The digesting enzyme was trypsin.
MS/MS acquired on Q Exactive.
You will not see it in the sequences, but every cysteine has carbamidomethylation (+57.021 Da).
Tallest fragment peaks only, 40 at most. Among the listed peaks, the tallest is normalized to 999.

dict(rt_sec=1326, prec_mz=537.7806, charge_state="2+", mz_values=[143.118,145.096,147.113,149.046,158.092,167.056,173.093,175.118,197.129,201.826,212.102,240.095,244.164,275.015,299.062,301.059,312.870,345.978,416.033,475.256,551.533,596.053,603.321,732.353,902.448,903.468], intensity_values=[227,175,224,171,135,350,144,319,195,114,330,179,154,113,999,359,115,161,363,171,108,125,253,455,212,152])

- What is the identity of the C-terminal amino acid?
  That is arginine (R).

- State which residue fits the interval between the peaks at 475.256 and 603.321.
  The residue matching the gap of 128.065 is glutamine (Q), residue mass 128.059.

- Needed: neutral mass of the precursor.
  1073.547 Da, where the mass equals 2 times (m/z − 1.00728).

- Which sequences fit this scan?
  ATGLEQATGAR - 99%

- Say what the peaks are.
  a2 145.096 | y1-NH3 158.092 | b2 173.093 | y1 175.118 | b3-H2O 212.102 | y5 475.256 | y6 603.321 | y7 732.353

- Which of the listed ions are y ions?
  y1, y5, y6 and y7.